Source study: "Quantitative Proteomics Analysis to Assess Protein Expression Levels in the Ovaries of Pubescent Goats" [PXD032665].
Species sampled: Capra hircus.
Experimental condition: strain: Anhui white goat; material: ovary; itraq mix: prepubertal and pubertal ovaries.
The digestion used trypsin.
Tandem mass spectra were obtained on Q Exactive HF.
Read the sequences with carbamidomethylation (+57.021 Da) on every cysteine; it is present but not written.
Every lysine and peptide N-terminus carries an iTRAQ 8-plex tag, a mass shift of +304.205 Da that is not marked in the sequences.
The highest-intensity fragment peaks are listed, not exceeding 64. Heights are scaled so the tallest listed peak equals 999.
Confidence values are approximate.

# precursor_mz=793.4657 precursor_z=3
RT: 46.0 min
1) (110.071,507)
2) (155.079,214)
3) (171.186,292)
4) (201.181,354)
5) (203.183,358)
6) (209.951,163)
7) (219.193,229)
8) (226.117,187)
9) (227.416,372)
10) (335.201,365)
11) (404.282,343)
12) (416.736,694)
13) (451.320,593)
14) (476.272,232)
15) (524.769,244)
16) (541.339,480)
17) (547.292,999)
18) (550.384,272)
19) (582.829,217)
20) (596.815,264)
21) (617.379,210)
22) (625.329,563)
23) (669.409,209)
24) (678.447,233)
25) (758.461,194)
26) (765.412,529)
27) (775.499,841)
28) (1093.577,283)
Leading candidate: VHQYFNVGLIQPGAVK (99%)
PTMs: only the fixed ones | Monoisotopic mass: 2377.3732 Da | Matched intensity: 61% | Bonds covered: 10 of 15 | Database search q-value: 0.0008 | Neutral mass: 2377.375 Da | Order not fixed by the main ion series: F5-N6, V7-G8, L9-Q11, G13-A14
Marked peaks:
451.320: y1
550.384: y2
678.447: y4
775.499: y5
404.282: b1
541.339: b2
335.201: b3++
416.736: b4++
1093.577: b6
547.292: b6++
625.329: b8++
226.117: QP internal
110.071: imm(H)